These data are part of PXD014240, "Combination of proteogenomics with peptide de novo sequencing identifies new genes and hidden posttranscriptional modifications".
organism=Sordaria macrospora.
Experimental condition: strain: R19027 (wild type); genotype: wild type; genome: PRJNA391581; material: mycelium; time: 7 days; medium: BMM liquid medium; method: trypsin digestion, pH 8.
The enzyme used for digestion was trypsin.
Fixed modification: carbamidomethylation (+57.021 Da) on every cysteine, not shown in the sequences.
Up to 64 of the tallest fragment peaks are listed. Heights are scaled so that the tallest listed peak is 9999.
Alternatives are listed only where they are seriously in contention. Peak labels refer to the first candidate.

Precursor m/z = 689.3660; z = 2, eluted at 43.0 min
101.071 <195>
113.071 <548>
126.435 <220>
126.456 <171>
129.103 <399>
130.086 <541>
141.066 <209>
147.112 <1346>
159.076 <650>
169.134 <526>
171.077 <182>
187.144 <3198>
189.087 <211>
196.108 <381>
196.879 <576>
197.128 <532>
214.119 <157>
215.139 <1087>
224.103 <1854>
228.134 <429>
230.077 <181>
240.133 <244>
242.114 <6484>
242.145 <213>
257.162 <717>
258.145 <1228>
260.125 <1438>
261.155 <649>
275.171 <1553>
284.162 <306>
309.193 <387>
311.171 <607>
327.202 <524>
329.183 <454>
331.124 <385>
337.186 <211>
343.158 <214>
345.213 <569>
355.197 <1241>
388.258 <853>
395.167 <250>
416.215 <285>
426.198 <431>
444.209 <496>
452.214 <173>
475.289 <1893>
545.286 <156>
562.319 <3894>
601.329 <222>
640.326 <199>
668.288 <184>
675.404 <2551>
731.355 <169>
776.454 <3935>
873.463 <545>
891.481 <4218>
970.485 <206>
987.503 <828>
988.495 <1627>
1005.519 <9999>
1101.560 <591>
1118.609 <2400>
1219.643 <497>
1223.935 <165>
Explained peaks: 147.112: y1 | 275.171: y2 | 388.258: y3 | 475.289: y4 | 562.319: y5 | 675.404: y6 | 776.454: y7 | 891.481: y8 | 1005.519: y9 | 1118.609: y10 | 1219.643: y11 | 159.076: b2 | 260.125: b3 | 129.103: y1-18 | 130.086: y1-17 | 257.162: y2-18 | 258.145: y2-17 | 545.286: y5-17 | 873.463: y8-18 | 987.503: y9-18 | 988.495: y9-17 | 601.329: y11-18^2+ | 141.066: b2-18 | 242.114: b3-18 | 355.197: b4-18 | 171.077: internal-ST-18 | 187.144: internal-TL-28 | 189.087: internal-ST | 197.128: internal-TL-18 | 215.139: internal-TL | 228.134: internal-LN | 230.077: internal-ND | 311.171: internal-TLN-18 | 329.183: internal-TLN | 331.124: internal-NDT | 416.215: internal-STLN | 444.209: internal-TLND | 101.071: immonium Q
Hits:
1) ASTLNDTLSSLQK	0.99
Precursor error: +2.0 ppm; Explained intensity: 85%; Organism: Sordaria macrospora